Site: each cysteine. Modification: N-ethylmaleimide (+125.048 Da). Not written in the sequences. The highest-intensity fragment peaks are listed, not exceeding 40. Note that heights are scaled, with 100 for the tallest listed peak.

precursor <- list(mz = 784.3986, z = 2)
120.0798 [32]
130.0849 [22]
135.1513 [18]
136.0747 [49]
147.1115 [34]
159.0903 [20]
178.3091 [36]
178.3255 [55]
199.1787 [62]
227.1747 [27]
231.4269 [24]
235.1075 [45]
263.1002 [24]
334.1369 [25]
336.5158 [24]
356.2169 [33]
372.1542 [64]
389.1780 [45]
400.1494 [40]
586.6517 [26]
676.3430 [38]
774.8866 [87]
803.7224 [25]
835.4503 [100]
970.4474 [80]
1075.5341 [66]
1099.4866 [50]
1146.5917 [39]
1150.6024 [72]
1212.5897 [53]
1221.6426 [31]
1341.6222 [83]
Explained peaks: 147.1115 (y1 +K); 676.3430 (y6); 970.4474 (y8 +YM); 1099.4866 (y9 +E); 1212.5897 (y10 +L); 1341.6222 (y11 +E); 227.1747 (b2 +LI); 356.2169 (b3 +E); 130.0849 (y1-NH3); 199.1787 (a2); 136.0747 (immonium Y)
Peptide matches: {"LIELEYMSVDDLK": "99%"}
Mods: none
Mass error: -1.6 ppm
Explained intensity: 37%
Backbone bonds with an ion: 6 of 12
Residues the ladder does not order: Y6-M7, S8-L12

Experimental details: Species in the dataset: Yarrowia lipolytica and Rhodotorula toruloides. Digested with trypsin. Fragment ions were generated by HCD.